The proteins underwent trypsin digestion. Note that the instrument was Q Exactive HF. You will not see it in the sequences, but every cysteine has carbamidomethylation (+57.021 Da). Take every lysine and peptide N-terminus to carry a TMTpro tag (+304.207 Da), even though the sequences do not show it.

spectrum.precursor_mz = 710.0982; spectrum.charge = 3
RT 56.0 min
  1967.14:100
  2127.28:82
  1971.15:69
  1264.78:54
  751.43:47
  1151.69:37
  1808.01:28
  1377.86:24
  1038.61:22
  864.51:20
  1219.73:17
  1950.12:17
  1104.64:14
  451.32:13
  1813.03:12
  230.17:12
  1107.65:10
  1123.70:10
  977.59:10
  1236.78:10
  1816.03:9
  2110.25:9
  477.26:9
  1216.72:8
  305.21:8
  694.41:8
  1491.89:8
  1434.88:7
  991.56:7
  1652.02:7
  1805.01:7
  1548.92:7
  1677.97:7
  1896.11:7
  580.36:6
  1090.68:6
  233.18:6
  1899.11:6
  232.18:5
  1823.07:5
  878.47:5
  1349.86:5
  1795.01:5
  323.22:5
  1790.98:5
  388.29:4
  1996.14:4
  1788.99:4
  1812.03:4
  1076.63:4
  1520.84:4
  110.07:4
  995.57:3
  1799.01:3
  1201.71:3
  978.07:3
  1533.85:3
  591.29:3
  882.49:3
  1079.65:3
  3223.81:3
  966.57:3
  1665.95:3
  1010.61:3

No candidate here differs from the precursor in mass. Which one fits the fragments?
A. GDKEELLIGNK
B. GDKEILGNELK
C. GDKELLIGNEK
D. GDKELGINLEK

C, peptide GDKELLIGNEK. b and y ions matched to peaks: 7 for A, 11 for B, 17 for C and 11 for D.

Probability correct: 0.99
Peak assignments:
y1+ 451.32
y2+ 580.36
y3+ 694.41
y4+ 751.43
y5+ 864.51
y6+ 977.59
y7+ 1090.68
y8+ 1219.73
y9+ 1652.02
b2+ 477.26
b4+ 1038.61
b5+ 1151.69
b6+ 1264.78
b7+ 1377.86
b8+ 1434.88
b9+ 1548.92
b10+ 1677.97
y8-H2O+ 1201.71
a4+ 1010.61
a5+ 1123.70
a6+ 1236.78
a7+ 1349.86
cleaved tag 305.21